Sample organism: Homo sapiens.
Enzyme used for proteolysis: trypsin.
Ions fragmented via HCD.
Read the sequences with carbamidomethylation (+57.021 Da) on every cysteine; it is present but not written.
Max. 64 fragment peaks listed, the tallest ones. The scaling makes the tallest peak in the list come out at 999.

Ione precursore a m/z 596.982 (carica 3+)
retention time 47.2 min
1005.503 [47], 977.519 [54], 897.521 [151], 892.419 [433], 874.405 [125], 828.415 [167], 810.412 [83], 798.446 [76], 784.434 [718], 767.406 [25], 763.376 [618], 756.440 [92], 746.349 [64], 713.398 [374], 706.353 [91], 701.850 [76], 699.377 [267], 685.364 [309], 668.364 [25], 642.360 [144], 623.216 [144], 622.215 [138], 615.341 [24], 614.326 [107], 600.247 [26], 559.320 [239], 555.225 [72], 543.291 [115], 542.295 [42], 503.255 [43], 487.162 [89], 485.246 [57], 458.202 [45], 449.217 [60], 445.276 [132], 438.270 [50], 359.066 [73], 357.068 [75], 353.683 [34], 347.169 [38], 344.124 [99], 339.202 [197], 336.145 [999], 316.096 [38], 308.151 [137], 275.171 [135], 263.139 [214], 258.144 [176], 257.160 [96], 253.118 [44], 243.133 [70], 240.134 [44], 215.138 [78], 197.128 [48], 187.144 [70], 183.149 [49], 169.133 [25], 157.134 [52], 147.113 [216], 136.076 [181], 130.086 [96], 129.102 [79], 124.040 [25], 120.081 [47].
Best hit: VPLQGFAALEGM[Oxidation]NGIQK (confidence 99%)
Modified residues: oxidation on M12 | Explained intensity: 61% | Bonds covered: 12 of 16 | Taxon: Homo sapiens | Precursor neutral mass: 1787.924 Da | Order not fixed by the main ion series: V1-P2, L3-Q4, G5-F6, G14-I15
Fragment assignments:
- b8, 784.434
- y7, 763.376
- y8, 892.419
- b7, 713.398
- y7-CH4SO, 699.377
- y5, 559.320
- y1, 147.113
- internal-PLQ, 339.202
- y2-NH3, 258.144
- y8-CH4SO, 828.415
- b9, 897.521
- b6, 642.360
- y2, 275.171
- y4, 445.276
- y8-H2O, 874.405
- internal-PLQGF, 543.291
- internal-PLQGFA, 614.326
- y1-NH3, 130.086
- y2-H2O, 257.160
- a8, 756.440
- y6, 706.353
- y1-H2O, 129.102
- internal-LE-CO, 215.138
- internal-LE, 243.133
- y7-NH3, 746.349
- b4, 438.270
- b2, 197.128
- y9, 1005.503
- imm F, 120.081
- y9²⁺, 503.255
- y5-NH3, 542.295
- internal-GFAA, 347.169
- y6²⁺, 353.683
- a2, 169.133
- b8-NH3, 767.406